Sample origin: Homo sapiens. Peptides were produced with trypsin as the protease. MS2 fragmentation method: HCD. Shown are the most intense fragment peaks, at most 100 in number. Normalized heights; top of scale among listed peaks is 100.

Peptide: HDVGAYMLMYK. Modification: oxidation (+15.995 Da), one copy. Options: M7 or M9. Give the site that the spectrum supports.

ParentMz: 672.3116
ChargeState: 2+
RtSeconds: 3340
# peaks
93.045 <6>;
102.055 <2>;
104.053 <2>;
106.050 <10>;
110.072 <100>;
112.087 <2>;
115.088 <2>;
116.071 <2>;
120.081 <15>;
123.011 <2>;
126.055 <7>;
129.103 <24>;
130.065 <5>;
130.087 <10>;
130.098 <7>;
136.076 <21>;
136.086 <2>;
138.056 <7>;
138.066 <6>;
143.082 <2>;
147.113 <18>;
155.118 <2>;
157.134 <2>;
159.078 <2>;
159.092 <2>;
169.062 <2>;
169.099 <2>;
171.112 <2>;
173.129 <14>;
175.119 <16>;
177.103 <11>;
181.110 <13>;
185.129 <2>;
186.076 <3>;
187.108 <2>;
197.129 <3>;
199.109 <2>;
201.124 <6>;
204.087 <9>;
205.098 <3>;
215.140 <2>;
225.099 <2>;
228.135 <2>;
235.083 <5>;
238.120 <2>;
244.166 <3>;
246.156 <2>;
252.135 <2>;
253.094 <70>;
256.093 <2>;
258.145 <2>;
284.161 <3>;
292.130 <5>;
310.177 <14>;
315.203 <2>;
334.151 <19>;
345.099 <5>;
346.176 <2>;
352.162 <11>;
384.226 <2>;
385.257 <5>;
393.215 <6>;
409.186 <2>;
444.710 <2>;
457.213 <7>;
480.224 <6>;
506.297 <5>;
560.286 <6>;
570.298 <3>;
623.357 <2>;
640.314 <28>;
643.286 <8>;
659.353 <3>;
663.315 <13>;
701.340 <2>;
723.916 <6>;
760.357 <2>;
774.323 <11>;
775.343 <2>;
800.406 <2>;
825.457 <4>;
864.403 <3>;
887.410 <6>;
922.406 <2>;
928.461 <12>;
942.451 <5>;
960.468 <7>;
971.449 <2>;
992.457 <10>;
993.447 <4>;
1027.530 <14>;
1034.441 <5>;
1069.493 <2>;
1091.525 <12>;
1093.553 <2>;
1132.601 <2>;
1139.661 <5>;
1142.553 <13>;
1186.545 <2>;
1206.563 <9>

The modification is assigned to M9: HDVGAYMLM[Oxidation]YK. y(3) at 457.213, b(7) at 774.323 and b(8) at 887.410 can be matched with the modification on M9, but not with it on M7.

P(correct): 99%
Annotated peaks:
m/z 147.113: y(1)
m/z 310.177: y(2)
m/z 457.213: y(3)
m/z 570.298: y(4)
m/z 701.340: y(5)
m/z 864.403: y(6)
m/z 992.457: y(8)
m/z 1091.525: y(9)
m/z 1206.563: y(10)
m/z 253.094: b(2)
m/z 352.162: b(3)
m/z 409.186: b(4)
m/z 480.224: b(5)
m/z 643.286: b(6)
m/z 774.323: b(7)
m/z 887.410: b(8)
m/z 1034.441: b(9)
m/z 129.103: y(1)-H2O
m/z 130.087: y(1)-NH3
m/z 393.215: y(3)-CH4SO
m/z 506.297: y(4)-CH4SO
m/z 800.406: y(6)-CH4SO
m/z 928.461: y(8)-CH4SO
m/z 1027.530: y(9)-CH4SO
m/z 1142.553: y(10)-CH4SO
m/z 235.083: b(2)-H2O
m/z 334.151: b(3)-H2O
m/z 225.099: a(2)
m/z 640.314: precursor-CH4SO++
m/z 663.315: precursor-H2O++
m/z 228.135: int. VGA
m/z 292.130: int. GAY
m/z 104.053: Imm-M
m/z 110.072: Imm-H
m/z 136.076: Imm-Y